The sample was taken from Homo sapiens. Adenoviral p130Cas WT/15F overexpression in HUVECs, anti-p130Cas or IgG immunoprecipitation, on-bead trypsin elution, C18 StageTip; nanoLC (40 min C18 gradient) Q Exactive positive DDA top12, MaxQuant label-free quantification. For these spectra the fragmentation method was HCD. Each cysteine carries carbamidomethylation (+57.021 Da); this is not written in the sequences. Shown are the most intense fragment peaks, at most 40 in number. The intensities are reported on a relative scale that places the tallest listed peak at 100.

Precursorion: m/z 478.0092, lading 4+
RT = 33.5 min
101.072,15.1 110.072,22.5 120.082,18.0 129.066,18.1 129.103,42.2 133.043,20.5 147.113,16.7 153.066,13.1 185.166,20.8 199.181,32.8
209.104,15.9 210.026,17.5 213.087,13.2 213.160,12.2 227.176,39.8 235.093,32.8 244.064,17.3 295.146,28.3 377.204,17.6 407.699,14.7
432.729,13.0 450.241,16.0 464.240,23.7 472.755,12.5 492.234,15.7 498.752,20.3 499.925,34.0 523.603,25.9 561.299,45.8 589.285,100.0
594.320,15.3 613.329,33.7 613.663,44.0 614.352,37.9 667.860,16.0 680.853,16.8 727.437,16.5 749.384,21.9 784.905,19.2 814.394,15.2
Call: AGVLAHLEEERDLKITD 90%
Mods: none
Precursor error: +6.5 ppm
Share of listed intensity explained: 35%
Order not shown by the fragments: L7-I15, T16-D17
Explained peaks: y14+++ 561.299 | y16+++ M+1 613.663 | y12+++ 499.925 | y16+++ 613.329 | y2 235.093 | y13+++ 523.603 | imm H 110.072 | y12++ 749.384 | y13++ 784.905 | b2 129.066 | y11++ 680.853 | y15+++ 594.320 | a2 101.072